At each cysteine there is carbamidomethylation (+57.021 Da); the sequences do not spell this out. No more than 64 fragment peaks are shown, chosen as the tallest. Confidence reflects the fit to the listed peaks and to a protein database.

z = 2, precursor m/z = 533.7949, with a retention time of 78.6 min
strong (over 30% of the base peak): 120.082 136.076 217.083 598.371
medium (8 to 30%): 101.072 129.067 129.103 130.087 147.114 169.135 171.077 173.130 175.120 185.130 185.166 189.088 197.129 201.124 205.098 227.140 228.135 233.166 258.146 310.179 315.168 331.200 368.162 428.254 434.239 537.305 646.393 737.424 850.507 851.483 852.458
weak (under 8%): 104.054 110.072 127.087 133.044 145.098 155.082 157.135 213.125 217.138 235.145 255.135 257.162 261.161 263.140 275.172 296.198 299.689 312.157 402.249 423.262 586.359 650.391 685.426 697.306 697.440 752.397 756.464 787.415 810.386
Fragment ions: 129.103 = y1-H2O; 130.087 = y1-NH3; 136.076 = Y immonium; 147.114 = y1; 189.088 = a2; 217.083 = b2; 310.179 = y2; 312.157 = b3-H2O; 315.168 = int. SIN; 423.262 = y3; 428.254 = int. LSIN; 537.305 = y4; 650.391 = y5; 737.424 = y6; 850.507 = y7
Peptide: TDLSINLYK
How sure: 99%
Modifications: none; Share of listed intensity explained: 35%; Cleavages seen: 7 of 8; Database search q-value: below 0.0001; Organism: Candida albicans; Neutral mass: 1065.575 Da; Stretches of unproven order: T1-D2

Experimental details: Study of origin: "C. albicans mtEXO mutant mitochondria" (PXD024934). Sample organism: Candida albicans. Conditions of this sample: material: isolated mitochondria; extract: FASP trypsin digest. Cleavage enzyme: trypsin. The spectra come from LTQ Orbitrap Elite, and fragmentation was by HCD.